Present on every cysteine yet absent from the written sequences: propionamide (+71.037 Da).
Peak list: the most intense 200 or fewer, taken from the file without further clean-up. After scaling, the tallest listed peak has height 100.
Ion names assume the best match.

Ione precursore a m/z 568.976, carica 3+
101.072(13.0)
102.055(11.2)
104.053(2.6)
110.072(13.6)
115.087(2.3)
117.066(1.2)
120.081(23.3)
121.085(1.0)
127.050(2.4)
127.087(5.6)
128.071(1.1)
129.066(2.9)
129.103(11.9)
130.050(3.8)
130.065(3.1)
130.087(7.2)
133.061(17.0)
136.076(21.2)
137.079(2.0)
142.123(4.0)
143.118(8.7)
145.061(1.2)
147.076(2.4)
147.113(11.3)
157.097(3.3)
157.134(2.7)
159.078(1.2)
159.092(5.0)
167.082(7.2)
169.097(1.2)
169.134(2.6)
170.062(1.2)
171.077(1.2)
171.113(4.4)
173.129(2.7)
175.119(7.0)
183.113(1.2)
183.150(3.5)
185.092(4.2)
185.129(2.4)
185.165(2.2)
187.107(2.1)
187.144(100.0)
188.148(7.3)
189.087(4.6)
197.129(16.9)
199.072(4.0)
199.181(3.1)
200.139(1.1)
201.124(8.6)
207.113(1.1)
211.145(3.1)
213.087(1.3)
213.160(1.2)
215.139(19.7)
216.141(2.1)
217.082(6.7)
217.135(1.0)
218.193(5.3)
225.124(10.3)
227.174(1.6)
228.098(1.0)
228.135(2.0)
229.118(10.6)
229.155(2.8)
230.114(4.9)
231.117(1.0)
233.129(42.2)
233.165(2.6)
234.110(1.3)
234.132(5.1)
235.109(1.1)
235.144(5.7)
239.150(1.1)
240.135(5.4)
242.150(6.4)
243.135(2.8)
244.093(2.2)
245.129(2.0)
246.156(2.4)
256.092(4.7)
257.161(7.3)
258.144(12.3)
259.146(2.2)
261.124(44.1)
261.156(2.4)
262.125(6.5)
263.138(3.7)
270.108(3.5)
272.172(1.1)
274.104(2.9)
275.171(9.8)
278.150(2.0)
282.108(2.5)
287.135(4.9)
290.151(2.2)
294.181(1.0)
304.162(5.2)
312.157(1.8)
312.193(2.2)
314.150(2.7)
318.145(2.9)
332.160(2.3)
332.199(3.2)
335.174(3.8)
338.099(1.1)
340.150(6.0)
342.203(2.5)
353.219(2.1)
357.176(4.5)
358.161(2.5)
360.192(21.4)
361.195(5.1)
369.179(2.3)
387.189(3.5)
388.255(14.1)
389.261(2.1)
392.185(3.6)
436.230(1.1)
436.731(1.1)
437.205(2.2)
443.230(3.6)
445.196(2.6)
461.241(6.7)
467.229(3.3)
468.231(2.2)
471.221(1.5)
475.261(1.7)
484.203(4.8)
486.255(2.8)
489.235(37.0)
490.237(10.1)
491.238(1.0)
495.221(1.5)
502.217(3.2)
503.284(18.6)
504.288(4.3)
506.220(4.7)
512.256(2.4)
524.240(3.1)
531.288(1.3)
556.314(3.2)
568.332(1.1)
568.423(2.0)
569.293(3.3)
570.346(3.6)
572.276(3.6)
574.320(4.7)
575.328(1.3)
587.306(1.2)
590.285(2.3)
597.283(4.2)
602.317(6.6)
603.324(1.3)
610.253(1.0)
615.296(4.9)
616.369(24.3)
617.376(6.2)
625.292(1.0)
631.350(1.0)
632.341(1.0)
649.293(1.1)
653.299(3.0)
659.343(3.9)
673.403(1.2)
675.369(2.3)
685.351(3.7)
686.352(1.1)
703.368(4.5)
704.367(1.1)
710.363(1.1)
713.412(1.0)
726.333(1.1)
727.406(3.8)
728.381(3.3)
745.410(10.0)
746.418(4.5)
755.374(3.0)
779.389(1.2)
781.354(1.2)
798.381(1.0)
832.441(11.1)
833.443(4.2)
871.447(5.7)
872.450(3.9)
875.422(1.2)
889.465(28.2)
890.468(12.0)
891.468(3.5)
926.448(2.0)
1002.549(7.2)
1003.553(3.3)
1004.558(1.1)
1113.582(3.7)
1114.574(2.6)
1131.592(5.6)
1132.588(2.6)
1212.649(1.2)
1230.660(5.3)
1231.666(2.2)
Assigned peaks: 147.113 -> y1 +K; 275.171 -> y2 +Q; 388.255 -> y3 +L; 503.284 -> y4 +D; 616.369 -> y5 +L; 745.410 -> y6 +E; 832.441 -> y7 +S; 889.465 -> y8 +G; 1002.549 -> y9 +I; 1131.592 -> y10 +E; 1230.660 -> y11 +V; 215.139 -> b2 +TL; 312.193 -> b3 +P; 574.320 -> b5 +YV; 703.368 -> b6 +E; 129.103 -> y1-H2O; 130.087 -> y1-NH3; 257.161 -> y2-H2O; 258.144 -> y2-NH3; 486.255 -> y4-NH3; 727.406 -> y6-H2O; 728.381 -> y6-NH3; 871.447 -> y8-H2O; 436.230 -> y8-H2O²⁺; 1113.582 -> y10-H2O; 1212.649 -> y11-H2O; 197.129 -> b2-H2O; 294.181 -> b3-H2O; 556.314 -> b5-H2O; 685.351 -> b6-H2O; 187.144 -> a2; 675.369 -> a6; 117.066 -> internal-GS-CO; 127.050 -> internal-GS-H2O; 143.118 -> internal-IG-CO; 145.061 -> internal-GS; 171.113 -> internal-IG; 183.150 -> internal-LP-CO; 189.087 -> internal-SE-CO; 199.072 -> internal-SE-H2O; 201.124 -> internal-VE-CO; 211.145 -> internal-LP; 217.082 -> internal-SE; 225.124 -> internal-EI-H2O; 229.118 -> internal-VE; 233.129 -> internal-PY-CO; 235.144 -> internal-YV-CO; 242.150 -> internal-LQ; 243.135 -> internal-EI; 256.092 -> internal-GSE-H2O; 261.124 -> internal-PY; 263.138 -> internal-YV; 274.104 -> internal-GSE; 340.150 -> internal-ELD-H2O; 342.203 -> internal-VEI; 357.176 -> internal-DLQ; 358.161 -> internal-ELD; 360.192 -> internal-PYV; 387.189 -> internal-EIGS; 392.185 -> internal-YVE; 445.196 -> internal-SELD; 489.235 -> internal-PYVE; 602.317 -> internal-PYVEI; 659.343 -> internal-PYVEIG; 101.072 -> imm Q; 102.055 -> imm E; 136.076 -> imm Y; 137.079 -> imm Y iso1; 188.148 -> a2 iso1; 216.141 -> b2 iso1; 234.132 -> internal-PY-CO iso1; 259.146 -> y2-NH3 iso1; 262.125 -> internal-PY iso1; 361.195 -> internal-PYV iso1; 389.261 -> y3 iso1; 436.731 -> y8-H2O²⁺ iso1; 490.237 -> internal-PYVE iso1; 491.238 -> internal-PYVE iso2; 504.288 -> y4 iso1; 575.328 -> b5 iso1; 603.324 -> internal-PYVEI iso1; 617.376 -> y5 iso1; 686.352 -> b6-H2O iso1; 704.367 -> b6 iso1; 746.418 -> y6 iso1; 833.443 -> y7 iso1; 872.450 -> y8-H2O iso1; 890.468 -> y8 iso1; 891.468 -> y8 iso2; 1003.553 -> y9 iso1; 1004.558 -> y9 iso2; 1132.588 -> y10 iso1; 1231.666 -> y11 iso1
Rank 1: TLPYVEIGSELDLQK, 99%
Chemical formula: C77H125N17O26 | Theoretical neutral mass: 1703.8982 Da | Backbone bonds with an ion: 13 of 14 | Precursor neutral mass: 1703.906 Da

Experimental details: Protease for the digest: trypsin. What were the spectra measured on? Q Exactive.